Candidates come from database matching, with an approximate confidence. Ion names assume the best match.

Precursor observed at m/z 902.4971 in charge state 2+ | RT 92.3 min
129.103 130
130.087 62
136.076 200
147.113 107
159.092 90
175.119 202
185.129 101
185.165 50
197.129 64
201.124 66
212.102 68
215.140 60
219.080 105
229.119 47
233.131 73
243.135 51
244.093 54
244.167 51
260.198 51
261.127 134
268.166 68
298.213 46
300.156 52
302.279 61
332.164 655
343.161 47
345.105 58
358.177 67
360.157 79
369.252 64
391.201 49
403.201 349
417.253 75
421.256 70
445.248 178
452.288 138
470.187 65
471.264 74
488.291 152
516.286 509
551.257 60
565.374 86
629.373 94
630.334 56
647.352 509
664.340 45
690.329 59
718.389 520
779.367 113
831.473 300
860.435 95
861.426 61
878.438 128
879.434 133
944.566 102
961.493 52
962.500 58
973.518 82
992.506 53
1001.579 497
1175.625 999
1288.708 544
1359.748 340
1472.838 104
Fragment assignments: 175.119 [y1 +R], 421.256 [y3 +FV], 647.352 [y5 +PE], 718.389 [y6 +A], 831.473 [y7 +I], 944.566 [y8 +L], 1001.579 [y9 +G], 1175.625 [y10 +C[Propionamide]], 1288.708 [y11 +I], 1359.748 [y12 +A], 1472.838 [y13 +L], 185.129 [b2 +IA], 332.164 [b3 +M[Oxidation]], 445.248 [b4 +L], 516.286 [b5 +A], 629.373 [b6 +I], 860.435 [b8 +C[Propionamide]G], 973.518 [b9 +L], 268.166 [b3-64], 452.288 [b5-64], 565.374 [b6-64], 417.253 [a4], 488.291 [a5], 219.080 [AM[Oxidation] internal], 233.131 [M[Oxidation]L-28 internal], 261.127 [M[Oxidation]L internal], 298.213 [LAI internal], 403.201 [AM[Oxidation]LA internal]
Putative IDs:
1. IAM[Oxidation]LAIC[Propionamide]GLIAPEFVR	0.90
Theoretical neutral mass: 1802.9787 Da; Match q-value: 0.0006; Protein match: Light harvesting complex protein (LHCP30, D7FQJ9); Protein positions: 83-98; Organism: Ectocarpus siliculosus; Residues the ladder does not order: I1-A2, P12-E13, F14-V15

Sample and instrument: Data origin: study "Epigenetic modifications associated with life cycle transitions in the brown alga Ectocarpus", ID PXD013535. The sample was sourced from Ectocarpus siliculosus. The sample: strain: Ec32; material: histones from isolated nuclei; extract: acid-extracted histones, SDS-PAGE gel band, protease digest. Protease: trypsin. The instrument in this experiment was Q Exactive HF-X; ions were fragmented by HCD.